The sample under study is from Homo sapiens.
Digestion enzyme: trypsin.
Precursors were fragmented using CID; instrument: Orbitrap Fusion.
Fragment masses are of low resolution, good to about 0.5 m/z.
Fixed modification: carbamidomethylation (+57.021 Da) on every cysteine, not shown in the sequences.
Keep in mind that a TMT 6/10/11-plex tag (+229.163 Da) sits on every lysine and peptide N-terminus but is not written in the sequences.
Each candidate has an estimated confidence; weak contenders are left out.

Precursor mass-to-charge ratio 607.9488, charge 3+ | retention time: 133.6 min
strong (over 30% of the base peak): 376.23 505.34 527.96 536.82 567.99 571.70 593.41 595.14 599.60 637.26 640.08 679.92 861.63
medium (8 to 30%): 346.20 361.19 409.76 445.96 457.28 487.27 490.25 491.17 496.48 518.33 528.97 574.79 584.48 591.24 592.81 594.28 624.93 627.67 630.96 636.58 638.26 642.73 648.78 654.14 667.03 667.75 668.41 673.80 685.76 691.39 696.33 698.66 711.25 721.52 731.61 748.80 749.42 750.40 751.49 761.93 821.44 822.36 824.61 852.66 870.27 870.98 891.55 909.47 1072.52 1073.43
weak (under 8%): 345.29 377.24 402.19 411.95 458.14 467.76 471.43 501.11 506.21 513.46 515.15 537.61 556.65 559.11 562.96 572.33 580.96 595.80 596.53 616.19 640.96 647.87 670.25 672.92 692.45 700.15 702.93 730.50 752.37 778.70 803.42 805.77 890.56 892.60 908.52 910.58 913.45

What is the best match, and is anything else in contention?
  ETSDCSYLFEWR 99%

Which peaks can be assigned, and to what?
361.19 (y2+), 490.25 (y3+), 637.26 (y4+), 750.40 (y5+), 913.45 (y6+), 457.28 (y6++), 580.96 (y8++), 822.36 (b5+), 909.47 (b6+), 1072.52 (b7+), 536.82 (b7++), 593.41 (b8++), 667.03 (b9++), 731.61 (b10++), 824.61 (b11++), 527.96 (b7-H2O++), 751.49 (y5+ iso1), 1073.43 (b7+ iso1)

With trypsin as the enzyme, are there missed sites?
No.

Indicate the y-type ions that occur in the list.
y2, y3, y4, y5, y6 and y8.

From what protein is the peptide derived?
Cation-independent mannose-6-phosphate receptor (IGF2R, P11717), residues 1345 to 1356.

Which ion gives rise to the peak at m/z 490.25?
You are looking at y3+ at m/z 490.25, which corresponds to the last 3 residues (EWR), charge 1+.